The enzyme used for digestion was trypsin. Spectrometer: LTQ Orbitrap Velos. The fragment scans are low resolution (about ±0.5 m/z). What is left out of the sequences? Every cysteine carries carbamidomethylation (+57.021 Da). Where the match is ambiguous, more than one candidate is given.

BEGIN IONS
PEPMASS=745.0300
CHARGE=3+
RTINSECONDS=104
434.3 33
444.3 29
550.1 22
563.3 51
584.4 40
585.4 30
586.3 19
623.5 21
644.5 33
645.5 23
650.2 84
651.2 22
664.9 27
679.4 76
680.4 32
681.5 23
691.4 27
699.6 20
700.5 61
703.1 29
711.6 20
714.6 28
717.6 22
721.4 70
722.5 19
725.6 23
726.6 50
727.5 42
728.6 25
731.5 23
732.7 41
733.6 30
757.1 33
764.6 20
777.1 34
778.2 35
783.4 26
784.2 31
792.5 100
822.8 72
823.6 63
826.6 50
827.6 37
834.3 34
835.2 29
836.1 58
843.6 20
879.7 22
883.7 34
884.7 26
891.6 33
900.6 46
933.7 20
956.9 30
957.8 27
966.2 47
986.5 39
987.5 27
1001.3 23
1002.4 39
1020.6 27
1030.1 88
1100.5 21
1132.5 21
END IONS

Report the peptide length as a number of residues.
Its length is 19 residues.

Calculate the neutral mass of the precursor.
It is 2232.068 Da, since (m/z − 1.00728) × 3 gives that value.

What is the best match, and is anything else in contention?
WEREELASVIDALASEMQR (confident)

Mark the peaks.
434.3	y3
444.3	a3
563.3	y4
650.2	y5
651.2	y5 iso1
664.9	b11++
691.4	b12-H2O++
700.5	b12++
721.4	y6
722.5	y6 iso1
757.1	b13++
783.4	b14-H2O++
792.5	b14++
834.3	y7
836.1	b15++
900.6	b16++
956.9	b17-H2O++
966.2	b17++
1001.3	b8
1020.6	y9
1030.1	b18++
1100.5	b9

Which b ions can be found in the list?
b8, b9, b11, b12, b13, b14, b15, b16, b17 and b18.

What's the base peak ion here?
m/z 792.5, ion b14++, the first 14 residues (WEREELASVIDALA), charge 2+.

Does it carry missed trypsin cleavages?
The count is 1, after R3.

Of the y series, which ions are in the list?
y3, y4, y5, y6, y7 and y9.